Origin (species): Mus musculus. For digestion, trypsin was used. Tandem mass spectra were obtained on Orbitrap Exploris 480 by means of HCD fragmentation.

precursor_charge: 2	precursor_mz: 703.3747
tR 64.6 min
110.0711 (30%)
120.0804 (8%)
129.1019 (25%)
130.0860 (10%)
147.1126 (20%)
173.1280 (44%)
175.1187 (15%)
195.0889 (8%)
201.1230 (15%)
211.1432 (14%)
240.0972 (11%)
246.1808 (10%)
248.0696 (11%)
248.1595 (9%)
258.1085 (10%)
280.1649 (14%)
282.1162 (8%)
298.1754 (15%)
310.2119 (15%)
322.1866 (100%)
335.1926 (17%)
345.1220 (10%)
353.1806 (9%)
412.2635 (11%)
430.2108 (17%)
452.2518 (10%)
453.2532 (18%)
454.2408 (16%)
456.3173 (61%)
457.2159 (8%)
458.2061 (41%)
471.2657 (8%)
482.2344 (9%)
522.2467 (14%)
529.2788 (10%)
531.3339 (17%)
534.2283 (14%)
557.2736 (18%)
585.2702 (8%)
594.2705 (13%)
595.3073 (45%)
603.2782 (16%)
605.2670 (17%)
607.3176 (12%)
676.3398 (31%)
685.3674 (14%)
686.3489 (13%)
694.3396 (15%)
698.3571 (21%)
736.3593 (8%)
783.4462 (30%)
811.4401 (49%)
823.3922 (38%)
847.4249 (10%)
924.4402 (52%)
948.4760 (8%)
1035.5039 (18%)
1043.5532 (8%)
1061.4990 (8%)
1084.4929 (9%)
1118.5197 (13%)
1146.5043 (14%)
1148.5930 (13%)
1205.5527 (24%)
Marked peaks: y1-H2O 129.1019 | y1-NH3 130.0860 | y1 147.1126 | y2 248.1595 | y3 335.1926 | b4 457.2159 | b5 585.2702 | y5 595.3073 | b6 698.3571 | a7 783.4462 | b7 811.4401
Likeliest peptide: QRGDQLIPYSTK (confident)
Molecular formula: C61H100N18O20
Calculated monoisotopic mass: 1404.7361 Da
Precursor error: -0.9 ppm
Bond coverage: 7 of 11
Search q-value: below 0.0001
Taxon: Mus musculus